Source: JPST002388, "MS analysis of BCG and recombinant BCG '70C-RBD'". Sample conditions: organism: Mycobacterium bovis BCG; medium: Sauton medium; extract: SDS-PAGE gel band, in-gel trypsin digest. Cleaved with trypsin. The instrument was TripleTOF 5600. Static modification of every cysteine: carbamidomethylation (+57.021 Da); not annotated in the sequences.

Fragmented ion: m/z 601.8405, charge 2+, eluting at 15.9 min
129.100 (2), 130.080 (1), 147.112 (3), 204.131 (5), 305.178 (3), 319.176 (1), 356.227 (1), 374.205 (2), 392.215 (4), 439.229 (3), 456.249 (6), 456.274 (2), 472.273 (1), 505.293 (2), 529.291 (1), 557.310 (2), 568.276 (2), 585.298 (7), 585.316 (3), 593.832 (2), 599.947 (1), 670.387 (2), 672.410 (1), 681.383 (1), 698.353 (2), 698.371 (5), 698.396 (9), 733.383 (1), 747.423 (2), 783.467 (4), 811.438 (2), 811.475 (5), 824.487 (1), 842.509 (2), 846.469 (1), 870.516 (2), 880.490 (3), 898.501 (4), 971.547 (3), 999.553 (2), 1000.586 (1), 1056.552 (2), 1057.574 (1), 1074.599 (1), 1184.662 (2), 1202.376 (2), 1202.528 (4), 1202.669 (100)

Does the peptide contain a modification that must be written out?
Modifications to report: none.

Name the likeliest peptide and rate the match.
RIADELISTGK
How sure: very strong
Not ruled out: none in contention

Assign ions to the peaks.
- 129.100: y1-H2O
- 130.080: y1-NH3
- 147.112: y1
- 204.131: y2
- 305.178: y3
- 374.205: y7 2+
- 392.215: y4
- 439.229: b4-NH3
- 456.249: b4
- 505.293: y5
- 568.276: b5-NH3
- 585.298: b5
- 670.387: a6
- 681.383: b6-NH3
- 698.371: b6
- 747.423: y7
- 783.467: a7
- 811.475: b7
- 880.490: b8-H2O
- 898.501: b8
- 971.547: a9
- 999.553: b9
- 1056.552: b10
- 1202.669: precursor

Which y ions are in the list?
y1, y2, y3, y4, y5 and y7.

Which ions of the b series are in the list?
b4, b5, b6, b7, b8, b9 and b10.

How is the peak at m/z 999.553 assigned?
The ion observed at m/z 999.553 is b9. It represents the first 9 residues (RIADELIST), charge 1+.